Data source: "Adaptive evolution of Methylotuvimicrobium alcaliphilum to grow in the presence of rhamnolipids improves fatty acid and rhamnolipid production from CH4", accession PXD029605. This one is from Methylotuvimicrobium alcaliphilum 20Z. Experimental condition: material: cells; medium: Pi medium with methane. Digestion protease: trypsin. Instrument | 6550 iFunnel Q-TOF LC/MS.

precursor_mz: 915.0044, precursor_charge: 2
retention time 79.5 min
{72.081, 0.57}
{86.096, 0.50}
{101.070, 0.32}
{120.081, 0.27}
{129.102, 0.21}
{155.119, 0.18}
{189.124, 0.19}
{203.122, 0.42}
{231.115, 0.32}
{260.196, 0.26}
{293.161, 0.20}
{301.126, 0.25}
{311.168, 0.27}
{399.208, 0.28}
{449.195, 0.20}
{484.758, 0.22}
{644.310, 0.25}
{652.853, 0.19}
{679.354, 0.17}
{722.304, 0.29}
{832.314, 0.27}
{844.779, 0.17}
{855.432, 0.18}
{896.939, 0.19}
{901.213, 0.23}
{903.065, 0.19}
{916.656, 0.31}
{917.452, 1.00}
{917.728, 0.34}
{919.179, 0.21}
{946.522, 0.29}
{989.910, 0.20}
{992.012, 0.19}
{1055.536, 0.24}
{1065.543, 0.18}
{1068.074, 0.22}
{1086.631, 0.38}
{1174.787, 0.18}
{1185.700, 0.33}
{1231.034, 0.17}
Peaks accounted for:
260.196 y2 +IK
1086.631 y10
1185.700 y11 +V
231.115 b2 +VM
644.310 b7
129.102 y1-H2O
203.122 a2
72.081 immonium V
86.096 immonium L/I
Candidate: VMDAGGLVSDDIILGLIK
Assignment confidence: 60%
Other possibilities: -